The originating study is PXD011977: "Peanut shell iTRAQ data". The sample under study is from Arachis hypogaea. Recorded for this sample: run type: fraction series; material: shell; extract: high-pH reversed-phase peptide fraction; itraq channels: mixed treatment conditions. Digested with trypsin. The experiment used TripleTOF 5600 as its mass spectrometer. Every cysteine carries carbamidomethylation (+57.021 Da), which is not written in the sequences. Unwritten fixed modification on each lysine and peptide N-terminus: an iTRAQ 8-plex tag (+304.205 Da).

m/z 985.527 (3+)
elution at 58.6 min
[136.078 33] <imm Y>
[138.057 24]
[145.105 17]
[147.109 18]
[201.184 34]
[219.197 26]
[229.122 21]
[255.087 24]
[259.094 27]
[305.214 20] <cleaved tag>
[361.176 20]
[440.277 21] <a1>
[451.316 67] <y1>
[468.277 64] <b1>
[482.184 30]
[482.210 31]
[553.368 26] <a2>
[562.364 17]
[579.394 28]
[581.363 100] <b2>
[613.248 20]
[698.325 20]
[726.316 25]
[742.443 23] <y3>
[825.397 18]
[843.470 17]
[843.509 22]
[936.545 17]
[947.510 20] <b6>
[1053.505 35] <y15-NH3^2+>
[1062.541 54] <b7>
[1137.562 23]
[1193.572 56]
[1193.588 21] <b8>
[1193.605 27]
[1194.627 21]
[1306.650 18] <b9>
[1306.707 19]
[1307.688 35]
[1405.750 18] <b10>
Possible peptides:
1) YLPGPDDMLVLDIAYMTYQK - probable, 90%
Modifications: only the fixed ones
Molecular formula: C122[13C]14H212N28[15N]2O38S2
Calculated mass: 2953.5431 Da
Matched intensity: 45%
Bond coverage: 9 of 19
Protein match: 26S proteasome non-ATPase regulatory subunit 2 homolog (Ahy_A03g015199, A0A445E060)
Protein positions: 231-250
Taxon: Arachis hypogaea
Precursor neutral mass: 2953.559 Da
Order taken from the database: P3-D6, L11-T17, Y18-Q19